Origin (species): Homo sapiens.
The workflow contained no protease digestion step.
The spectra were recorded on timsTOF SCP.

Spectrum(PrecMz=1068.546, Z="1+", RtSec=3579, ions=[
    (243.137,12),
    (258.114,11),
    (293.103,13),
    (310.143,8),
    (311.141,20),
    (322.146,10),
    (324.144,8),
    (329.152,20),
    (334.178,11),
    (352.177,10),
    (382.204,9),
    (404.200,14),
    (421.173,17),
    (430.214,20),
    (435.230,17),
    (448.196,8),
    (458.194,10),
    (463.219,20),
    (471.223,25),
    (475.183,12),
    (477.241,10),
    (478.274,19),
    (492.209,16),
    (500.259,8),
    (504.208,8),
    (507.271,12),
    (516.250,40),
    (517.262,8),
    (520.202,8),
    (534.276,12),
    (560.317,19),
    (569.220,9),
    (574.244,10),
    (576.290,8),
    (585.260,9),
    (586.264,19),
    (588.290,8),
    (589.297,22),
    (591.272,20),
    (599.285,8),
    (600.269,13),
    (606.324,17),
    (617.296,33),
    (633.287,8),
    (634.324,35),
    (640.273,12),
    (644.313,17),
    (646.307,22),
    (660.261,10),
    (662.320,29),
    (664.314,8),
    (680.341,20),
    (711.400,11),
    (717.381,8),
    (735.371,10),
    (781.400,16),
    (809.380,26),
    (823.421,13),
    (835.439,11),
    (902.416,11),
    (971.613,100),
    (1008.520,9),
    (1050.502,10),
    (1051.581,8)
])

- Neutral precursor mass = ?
  1067.539 Da, which is the difference m/z − 1.00728 multiplied by 1.

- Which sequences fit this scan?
  GLYEQAFQL (confidence 99%)

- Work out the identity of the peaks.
  634.324	a(6)
662.320	b(6)
809.380	b(7)
589.297	y(5)-NH3
329.152	int. EQA
311.141	int. EQA-H2O
591.272	b(5)
463.219	b(4)
478.274	y(4)
435.230	a(4)
606.324	y(5)
421.173	int. YEQ
644.313	b(6)-H2O
781.400	a(7)
492.209	int. YEQA
334.178	b(3)
735.371	y(6)
1050.502	precursor-H2O
574.244	b(5)-NH3

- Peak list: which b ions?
  b3, b4, b5, b6 and b7.

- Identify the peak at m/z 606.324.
  The peak at m/z 606.324 comes from y(5), that is, the last 5 residues (QAFQL), charge 1+.

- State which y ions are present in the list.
  y4, y5 and y6.

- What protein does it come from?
  Tumor necrosis factor receptor type 1-associated DEATH domain protein (TRADD, Q15628), residues 260 to 268.